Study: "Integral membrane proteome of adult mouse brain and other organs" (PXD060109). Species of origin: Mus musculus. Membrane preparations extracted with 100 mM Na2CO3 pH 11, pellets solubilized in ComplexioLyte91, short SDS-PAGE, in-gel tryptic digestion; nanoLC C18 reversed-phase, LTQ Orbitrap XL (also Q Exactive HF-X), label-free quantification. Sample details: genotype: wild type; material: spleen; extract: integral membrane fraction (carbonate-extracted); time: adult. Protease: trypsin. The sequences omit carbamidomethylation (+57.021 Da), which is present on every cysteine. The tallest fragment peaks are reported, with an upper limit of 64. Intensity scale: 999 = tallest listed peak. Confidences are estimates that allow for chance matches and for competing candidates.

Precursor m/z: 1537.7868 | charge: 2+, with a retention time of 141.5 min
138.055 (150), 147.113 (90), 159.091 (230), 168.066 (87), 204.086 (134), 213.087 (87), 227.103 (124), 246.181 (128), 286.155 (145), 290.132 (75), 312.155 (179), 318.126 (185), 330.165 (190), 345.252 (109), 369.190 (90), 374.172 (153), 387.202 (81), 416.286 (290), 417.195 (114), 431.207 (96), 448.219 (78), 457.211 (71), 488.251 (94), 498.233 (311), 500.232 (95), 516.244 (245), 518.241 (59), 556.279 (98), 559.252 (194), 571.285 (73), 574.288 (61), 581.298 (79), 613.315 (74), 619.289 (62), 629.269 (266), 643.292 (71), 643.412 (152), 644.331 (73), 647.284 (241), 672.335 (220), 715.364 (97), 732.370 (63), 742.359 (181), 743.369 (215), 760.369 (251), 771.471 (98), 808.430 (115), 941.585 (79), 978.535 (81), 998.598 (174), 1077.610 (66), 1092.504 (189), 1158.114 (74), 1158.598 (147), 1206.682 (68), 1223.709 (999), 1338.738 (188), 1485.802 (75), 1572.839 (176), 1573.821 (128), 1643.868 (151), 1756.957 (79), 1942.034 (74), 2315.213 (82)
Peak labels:
1223.709 → y12
498.233 → b4-H2O
416.286 → y4
629.269 → b5-H2O
760.369 → b6
516.244 → b4
647.284 → b5
159.091 → immonium W
672.335 → PEFGQL internal
559.252 → PEFGQ internal
330.165 → b3
1338.738 → y13
318.126 → WM internal
742.359 → b6-H2O
312.155 → b3-H2O
1572.839 → y15
998.598 → y10
374.172 → PEF internal
643.412 → y6
1643.868 → y16
286.155 → VW internal
246.181 → y2
227.103 → PE internal
417.195 → VWM internal
345.252 → y3
771.471 → y7
488.251 → a4
369.190 → TVW-H2O internal
147.113 → y1
213.087 → b2-H2O
2315.213 → y22
387.202 → TVW internal
1756.957 → y17
941.585 → y9
1485.802 → y14
290.132 → WM-CO internal
1942.034 → y19
1206.682 → y12-NH3
732.370 → a6
619.289 → a5
518.241 → TVWM internal
Best candidate: ETVWMLPEFGQLASFDPQGGLQNIAVVK, probability 99%
Modified residues: none; Chemical formula: C141H216N34O41S; Calculated monoisotopic mass: 3073.5583 Da; Matched intensity: 74%; Bond coverage: 19 of 27; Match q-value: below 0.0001; Protein match: H-2 class II histocompatibility antigen, A-B alpha chain (H2-Aa, P14434); Species: Mus musculus; Precursor neutral mass: 3073.559 Da; Order not shown by the fragments: E1-V3, P7-F9, G10-Q11, P17-Q18, G20-L21, N23-I24